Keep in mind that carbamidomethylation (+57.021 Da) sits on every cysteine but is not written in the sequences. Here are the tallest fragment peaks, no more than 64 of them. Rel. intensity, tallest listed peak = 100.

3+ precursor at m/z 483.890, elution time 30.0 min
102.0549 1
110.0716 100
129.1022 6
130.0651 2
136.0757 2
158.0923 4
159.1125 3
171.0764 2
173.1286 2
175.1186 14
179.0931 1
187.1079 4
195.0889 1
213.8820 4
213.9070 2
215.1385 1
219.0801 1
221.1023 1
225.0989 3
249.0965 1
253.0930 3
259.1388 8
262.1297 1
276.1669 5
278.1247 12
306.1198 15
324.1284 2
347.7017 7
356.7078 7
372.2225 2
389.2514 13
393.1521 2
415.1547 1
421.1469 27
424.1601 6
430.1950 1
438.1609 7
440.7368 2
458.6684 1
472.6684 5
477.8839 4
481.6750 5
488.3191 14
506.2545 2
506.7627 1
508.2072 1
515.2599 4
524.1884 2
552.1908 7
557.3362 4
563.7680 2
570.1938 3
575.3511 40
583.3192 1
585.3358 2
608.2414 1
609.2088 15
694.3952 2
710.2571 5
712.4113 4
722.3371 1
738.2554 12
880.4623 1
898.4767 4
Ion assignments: 175.1186 = y1 +R; 276.1669 = y2 +T; 389.2514 = y3 +I; 488.3191 = y4 +V; 575.3511 = y5 +S; 712.4113 = y6 +H; 356.7078 = y6++; 898.4767 = y8 +GE; 515.2599 = y9++ +M; 306.1198 = b3 +[Gln->pyro-Glu]-QGH; 421.1469 = b4 +D; 552.1908 = b5 +M; 609.2088 = b6 +G; 738.2554 = b7 +E; 438.1609 = b8++ +H; 481.6750 = b9++ +S; 158.0923 = y1-NH3; 259.1388 = y2-NH3; 372.2225 = y3-NH3; 557.3362 = y5-H2O; 694.3952 = y6-H2O; 347.7017 = y6-H2O++; 880.4623 = y8-H2O; 440.7368 = y8-H2O++; 506.2545 = y9-H2O++; 563.7680 = y10-H2O++; 472.6684 = b9-H2O++; 278.1247 = a3; 393.1521 = a4; 710.2571 = a7; 477.8839 = prec-H2O+++; 159.1125 = internal-SV-CO; 187.1079 = internal-SV; 195.0889 = internal-GH; 215.1385 = internal-IT; 225.0989 = internal-HS; 253.0930 = internal-HD; 324.1284 = internal-GEH; 102.0549 = Imm-E; 110.0716 = Imm-H
Rank 1: [Gln->pyro-Glu]-QGHDMGEHSVITR
Estimated probability: 99%
Modifications: cyclisation to pyroglutamate on the N-terminus
Formula: C59H92N20O21S
Calculated mass: 1448.6467 Da
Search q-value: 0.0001
Precursor neutral mass: 1448.648 Da
Residues the ladder does not order: Q1-H3

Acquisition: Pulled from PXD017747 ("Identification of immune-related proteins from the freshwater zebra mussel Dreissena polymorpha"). organism=Dreissena polymorpha. enzyme=trypsin. Run on Q Exactive HF.